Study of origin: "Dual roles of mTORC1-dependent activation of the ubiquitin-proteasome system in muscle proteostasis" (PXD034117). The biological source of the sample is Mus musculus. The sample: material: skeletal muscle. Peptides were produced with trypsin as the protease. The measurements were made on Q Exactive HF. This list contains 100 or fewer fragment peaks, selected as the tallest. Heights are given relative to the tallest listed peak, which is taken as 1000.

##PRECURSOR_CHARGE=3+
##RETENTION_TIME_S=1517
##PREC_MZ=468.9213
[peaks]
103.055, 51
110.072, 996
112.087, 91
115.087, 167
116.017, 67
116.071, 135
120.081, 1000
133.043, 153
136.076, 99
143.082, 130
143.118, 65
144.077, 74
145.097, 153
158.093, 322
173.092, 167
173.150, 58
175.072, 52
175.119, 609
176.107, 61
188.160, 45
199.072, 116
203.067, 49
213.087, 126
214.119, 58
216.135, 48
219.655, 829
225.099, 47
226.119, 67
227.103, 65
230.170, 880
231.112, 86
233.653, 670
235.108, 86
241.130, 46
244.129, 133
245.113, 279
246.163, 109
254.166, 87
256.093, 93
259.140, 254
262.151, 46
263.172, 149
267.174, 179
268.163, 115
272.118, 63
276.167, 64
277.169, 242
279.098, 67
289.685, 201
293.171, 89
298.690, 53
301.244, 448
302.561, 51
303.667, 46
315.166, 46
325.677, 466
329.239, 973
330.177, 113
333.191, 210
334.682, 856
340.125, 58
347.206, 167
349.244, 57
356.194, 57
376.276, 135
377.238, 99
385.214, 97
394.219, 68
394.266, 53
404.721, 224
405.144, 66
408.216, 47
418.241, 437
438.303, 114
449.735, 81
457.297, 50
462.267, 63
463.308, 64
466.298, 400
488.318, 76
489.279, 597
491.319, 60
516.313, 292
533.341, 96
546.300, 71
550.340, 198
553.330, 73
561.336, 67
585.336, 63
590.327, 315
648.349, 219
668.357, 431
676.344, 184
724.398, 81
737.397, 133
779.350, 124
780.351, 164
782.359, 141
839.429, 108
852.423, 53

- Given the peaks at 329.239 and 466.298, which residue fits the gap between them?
  The gap is 137.059, which matches histidine (H), residue mass 137.059.

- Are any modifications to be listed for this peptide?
  Yes, the peptide is modified: a TMT 6/10/11-plex tag on the N-terminus.

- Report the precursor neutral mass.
  By the relation M = (m/z − 1.00728) × 3, M is 1403.742 Da.

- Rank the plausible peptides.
  1. [TMT6plex]-VHSDFTAAATR (confidence 0.99)

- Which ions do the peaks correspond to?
  175.12: y1, 276.17: y2, 347.21: y3, 418.24: y4, 489.28: y5, 590.33: y6, 737.40: y7, 852.42: y8, 329.24: b1, 466.30: b2, 233.65: b2^2+, 553.33: b3, 277.17: b3^2+, 668.36: b4, 334.68: b4^2+, 408.22: b5^2+, 158.09: y1-17, 259.14: y2-17, 330.18: y3-17, 268.16: b3-18^2+, 325.68: b4-18^2+, 449.74: b6-18^2+, 301.24: a1, 438.30: a2, 115.09: int AA-28, 143.08: int AA, 145.10: int TA-28, 173.09: int TA, 175.07: int SD-28, 203.07: int SD, 214.12: int AAA, 225.10: int HS, 226.12: int TAA-18, 244.13: int TAA, 315.17: int TAAA, 340.13: int HSD, 110.07: immonium H, 112.09: immonium R-17, 120.08: immonium F, 230.17: tag ion